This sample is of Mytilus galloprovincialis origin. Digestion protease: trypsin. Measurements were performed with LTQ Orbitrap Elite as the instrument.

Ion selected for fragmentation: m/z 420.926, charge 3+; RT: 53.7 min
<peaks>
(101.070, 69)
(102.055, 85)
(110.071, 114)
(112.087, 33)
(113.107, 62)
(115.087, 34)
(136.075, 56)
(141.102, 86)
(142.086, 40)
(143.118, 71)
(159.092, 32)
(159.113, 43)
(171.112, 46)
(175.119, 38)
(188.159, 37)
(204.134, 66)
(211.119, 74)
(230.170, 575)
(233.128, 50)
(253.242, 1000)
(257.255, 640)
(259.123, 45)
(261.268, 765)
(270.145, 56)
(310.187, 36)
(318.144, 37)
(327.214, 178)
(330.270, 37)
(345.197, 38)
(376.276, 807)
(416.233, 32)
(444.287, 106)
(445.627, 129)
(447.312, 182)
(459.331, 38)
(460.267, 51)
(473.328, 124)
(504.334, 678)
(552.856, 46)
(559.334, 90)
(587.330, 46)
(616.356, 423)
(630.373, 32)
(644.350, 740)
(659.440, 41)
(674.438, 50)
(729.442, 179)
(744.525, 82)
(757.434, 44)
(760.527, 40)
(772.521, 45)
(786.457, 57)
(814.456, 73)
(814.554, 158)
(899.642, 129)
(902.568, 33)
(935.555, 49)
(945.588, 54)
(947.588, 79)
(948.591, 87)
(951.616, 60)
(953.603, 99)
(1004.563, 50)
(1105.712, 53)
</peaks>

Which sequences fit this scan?
VARPYGLGAK[TMT6plex], 99%

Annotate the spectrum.
- y1, 376.28
- b6, 644.35
- y3, 504.33
- intact tag, 230.17
- a6, 616.36
- y2, 447.31
- a7, 729.44
- b3, 327.21
- a5, 559.33
- b8, 814.46
- a2, 143.12
- a8, 786.46
- Imm-Y, 136.08
- y5, 674.44
- b5, 587.33
- b2, 171.11
- b7, 757.43
- internal PYG, 318.14
- b3-NH3, 310.19
- Imm-R-NH3, 112.09

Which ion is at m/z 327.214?
At m/z 327.214 the ion is b3, which denotes the first 3 residues (VAR), charge 1+.

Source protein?
ATP synthase subunit gamma (MGAL_10B036546, A0A8B6GU32), residues 58 to 67; number of other genes with the same peptide: 1.

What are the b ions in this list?
b2, b3, b5, b6, b7 and b8.

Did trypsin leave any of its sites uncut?
None.